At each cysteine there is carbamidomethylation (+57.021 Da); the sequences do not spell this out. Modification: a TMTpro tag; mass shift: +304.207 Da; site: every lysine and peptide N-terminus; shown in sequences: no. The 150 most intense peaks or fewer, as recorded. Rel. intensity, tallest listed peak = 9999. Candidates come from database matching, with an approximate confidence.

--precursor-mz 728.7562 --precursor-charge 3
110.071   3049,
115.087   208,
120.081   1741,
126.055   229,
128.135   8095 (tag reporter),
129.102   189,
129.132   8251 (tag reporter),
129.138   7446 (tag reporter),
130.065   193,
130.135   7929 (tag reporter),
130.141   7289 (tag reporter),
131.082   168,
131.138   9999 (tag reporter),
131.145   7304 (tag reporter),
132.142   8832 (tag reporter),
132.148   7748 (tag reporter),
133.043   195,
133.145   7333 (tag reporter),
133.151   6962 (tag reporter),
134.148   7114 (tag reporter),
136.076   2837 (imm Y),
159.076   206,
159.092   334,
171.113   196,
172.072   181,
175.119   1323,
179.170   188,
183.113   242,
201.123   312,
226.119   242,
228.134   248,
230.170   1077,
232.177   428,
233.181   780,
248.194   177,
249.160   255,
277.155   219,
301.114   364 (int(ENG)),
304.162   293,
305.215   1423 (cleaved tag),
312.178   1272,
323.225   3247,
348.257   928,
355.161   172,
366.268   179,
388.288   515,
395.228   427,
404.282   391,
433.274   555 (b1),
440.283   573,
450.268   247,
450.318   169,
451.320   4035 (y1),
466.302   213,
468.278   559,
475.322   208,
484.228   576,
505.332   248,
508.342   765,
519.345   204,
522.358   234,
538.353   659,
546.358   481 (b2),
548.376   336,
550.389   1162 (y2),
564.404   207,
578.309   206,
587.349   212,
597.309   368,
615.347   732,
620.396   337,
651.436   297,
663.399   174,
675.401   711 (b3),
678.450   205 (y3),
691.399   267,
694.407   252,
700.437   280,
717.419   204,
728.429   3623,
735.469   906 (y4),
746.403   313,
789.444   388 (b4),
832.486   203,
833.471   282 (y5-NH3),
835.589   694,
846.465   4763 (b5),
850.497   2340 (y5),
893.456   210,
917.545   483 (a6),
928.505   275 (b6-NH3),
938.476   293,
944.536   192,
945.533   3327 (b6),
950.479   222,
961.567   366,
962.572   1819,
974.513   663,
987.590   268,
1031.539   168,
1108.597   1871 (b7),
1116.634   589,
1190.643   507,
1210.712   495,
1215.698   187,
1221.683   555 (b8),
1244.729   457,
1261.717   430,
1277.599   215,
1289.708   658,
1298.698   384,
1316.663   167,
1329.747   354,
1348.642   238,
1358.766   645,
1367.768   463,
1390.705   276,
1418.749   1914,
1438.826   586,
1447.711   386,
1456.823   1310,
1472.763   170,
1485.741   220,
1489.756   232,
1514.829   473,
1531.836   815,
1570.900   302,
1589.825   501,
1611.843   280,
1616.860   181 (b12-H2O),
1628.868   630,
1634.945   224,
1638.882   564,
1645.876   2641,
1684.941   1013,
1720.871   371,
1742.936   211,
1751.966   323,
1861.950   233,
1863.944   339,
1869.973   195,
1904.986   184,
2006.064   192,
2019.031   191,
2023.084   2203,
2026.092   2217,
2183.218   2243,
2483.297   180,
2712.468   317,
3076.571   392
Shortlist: {"QIENGVYLIN(deam)GQVK": "firm, 99%"}
Calculated monoisotopic mass: 2183.2447 Da; Bond coverage: 13 of 13; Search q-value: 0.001; Protein: Protein odr-4 homolog (Odr4, A0A8I6AVP7); Neutral mass: 2183.247 Da

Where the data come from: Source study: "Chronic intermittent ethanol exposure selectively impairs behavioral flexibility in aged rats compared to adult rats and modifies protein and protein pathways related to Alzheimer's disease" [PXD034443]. Material from Rattus norvegicus was analysed. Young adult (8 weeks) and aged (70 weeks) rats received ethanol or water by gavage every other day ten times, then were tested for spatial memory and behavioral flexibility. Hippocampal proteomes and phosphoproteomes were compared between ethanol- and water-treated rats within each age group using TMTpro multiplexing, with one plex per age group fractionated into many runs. Sample details: material: hippocampus; time: aged (70 weeks old at start); tmt mix: ethanol gavage and water gavage rats; fraction: 1. Protein cleavage by trypsin. The experiment used Q Exactive HF as its mass spectrometer.